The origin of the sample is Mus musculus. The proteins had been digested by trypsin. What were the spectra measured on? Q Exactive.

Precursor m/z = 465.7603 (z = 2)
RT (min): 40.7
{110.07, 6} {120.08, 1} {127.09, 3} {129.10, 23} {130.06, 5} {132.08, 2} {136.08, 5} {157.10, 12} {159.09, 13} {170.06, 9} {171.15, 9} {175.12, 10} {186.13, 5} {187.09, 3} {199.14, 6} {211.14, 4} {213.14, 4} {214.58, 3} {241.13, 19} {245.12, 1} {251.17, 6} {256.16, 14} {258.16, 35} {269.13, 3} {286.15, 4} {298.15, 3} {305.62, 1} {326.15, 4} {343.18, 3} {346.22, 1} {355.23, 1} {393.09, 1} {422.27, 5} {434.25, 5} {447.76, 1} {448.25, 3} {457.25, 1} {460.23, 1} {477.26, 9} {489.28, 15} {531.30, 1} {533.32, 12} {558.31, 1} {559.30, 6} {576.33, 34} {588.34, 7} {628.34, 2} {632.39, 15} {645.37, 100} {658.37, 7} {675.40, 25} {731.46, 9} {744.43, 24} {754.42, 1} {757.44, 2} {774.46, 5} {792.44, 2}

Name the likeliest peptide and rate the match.
WVGVGK[+42.0106]SR, probability 99%

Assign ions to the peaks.
129.10 (internal-VG-CO) | 157.10 (internal-VG) | 159.09 (imm(W)) | 175.12 (y1) | 245.12 (y2-NH3) | 256.16 (internal-VGV) | 258.16 (a2) | 286.15 (b2) | 343.18 (b3) | 457.25 (p-NH3^2+) | 489.28 (y4) | 588.34 (y5) | 628.34 (y6-NH3) | 645.37 (y6) | 744.43 (y7)

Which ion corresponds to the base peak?
The peak at m/z 645.37 is y6: the last 6 residues (GVGKSR), charge 1+.

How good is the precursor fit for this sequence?
The theoretical m/z is 465.7614, which gives an error of -2.4 ppm.

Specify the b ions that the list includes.
b2 and b3.